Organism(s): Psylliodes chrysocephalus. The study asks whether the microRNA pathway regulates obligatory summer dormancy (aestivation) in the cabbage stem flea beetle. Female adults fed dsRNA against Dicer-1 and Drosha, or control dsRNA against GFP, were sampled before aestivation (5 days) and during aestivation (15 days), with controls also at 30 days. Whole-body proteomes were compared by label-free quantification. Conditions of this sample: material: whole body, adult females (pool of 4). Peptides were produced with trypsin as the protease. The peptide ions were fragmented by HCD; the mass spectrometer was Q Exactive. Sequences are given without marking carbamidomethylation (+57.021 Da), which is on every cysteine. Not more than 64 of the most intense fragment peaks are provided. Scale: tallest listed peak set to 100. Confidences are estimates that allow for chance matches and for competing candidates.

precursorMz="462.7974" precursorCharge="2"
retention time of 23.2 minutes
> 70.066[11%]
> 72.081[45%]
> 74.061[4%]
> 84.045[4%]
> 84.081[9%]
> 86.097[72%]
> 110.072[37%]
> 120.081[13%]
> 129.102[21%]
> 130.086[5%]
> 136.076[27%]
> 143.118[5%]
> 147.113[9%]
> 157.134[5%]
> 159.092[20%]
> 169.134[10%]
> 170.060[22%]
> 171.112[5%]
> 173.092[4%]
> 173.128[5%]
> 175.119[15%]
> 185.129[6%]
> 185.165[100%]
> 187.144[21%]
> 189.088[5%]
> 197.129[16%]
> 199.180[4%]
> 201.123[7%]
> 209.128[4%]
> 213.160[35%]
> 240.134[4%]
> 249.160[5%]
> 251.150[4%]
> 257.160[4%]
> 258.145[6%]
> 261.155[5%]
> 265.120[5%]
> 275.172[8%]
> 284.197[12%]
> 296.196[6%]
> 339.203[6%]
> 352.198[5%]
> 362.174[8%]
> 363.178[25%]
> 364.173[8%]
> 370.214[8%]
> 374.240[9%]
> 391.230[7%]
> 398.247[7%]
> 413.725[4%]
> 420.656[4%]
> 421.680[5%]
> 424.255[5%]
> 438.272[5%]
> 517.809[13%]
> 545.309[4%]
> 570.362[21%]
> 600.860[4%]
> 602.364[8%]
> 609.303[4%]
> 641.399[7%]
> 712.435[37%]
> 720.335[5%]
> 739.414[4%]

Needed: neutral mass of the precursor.
Computed: 923.580 Da. Method: (m/z − 1.00728) × 2.

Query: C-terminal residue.
K, lysine.

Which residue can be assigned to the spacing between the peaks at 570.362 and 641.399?
Gap 71.037: alanine (A), residue mass 71.037.

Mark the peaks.
147.113 [y1 +K], 275.172 [y2 +Q], 374.240 [y3 +V], 570.362 [y5 +PV], 641.399 [y6 +A], 712.435 [y7 +A], 213.160 [b2 +VI], 284.197 [b3 +A], 129.102 [y1-H2O], 130.086 [y1-NH3], 257.160 [y2-H2O], 258.145 [y2-NH3], 185.165 [a2], 157.134 [internal IA-CO], 169.134 [internal PV-CO], 185.129 [internal IA], 197.129 [internal PV], 240.134 [internal AAP], 296.196 [internal PVV], 339.203 [internal AAPV], 424.255 [internal PVVQ], 70.066 [imm. P], 72.081 [imm. V], 84.045 [imm. Q-NH3], 84.081 [imm. K-NH3], 86.097 [imm. L/I]

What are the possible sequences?
VIAAPVVQK, confident